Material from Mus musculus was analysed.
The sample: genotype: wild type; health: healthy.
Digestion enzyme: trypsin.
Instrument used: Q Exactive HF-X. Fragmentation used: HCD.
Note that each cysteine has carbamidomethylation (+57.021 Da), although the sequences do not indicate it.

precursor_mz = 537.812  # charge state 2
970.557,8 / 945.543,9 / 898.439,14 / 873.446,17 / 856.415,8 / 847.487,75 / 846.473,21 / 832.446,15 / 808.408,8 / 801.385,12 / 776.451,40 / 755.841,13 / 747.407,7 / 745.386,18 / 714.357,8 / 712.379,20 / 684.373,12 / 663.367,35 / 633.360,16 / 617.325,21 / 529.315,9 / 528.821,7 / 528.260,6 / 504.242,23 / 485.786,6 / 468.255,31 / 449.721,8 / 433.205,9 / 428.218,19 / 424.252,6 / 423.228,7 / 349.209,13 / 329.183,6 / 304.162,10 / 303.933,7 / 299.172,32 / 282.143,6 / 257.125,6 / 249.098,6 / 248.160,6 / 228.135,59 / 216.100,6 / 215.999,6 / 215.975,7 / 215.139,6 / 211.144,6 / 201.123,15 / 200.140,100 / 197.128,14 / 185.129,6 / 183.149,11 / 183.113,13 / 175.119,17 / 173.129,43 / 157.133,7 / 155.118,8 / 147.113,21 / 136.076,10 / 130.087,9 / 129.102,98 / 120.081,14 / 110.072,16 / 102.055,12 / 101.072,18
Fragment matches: 147.113 (y1) | 248.160 (y2) | 349.209 (y3) | 663.367 (y6) | 776.451 (y7) | 847.487 (y8) | 424.252 (y8 2+) | 228.135 (b2) | 299.172 (b3) | 129.102 (y1-H2O) | 130.087 (y1-NH3) | 282.143 (b3-NH3) | 200.140 (a2) | 101.072 (imm Q)
Ranked matches:
* NLAISQVTTK (prob. 0.99)
PTMs: none
Formula: C46H83N13O16
Cleavages seen: 6 of 9
Organism: Mus musculus
Order taken from the database: N1-L2, S5-V7
Further peaks fit a co-eluting peptide: SLQQLAEER (2+), giving 175.119 (y1) | 201.123 (b2) | 304.162 (y2) | 329.183 (b3) | 433.205 (y3) | 504.242 (y4) | 617.325 (y5) | 745.386 (y6) | 873.446 (y7)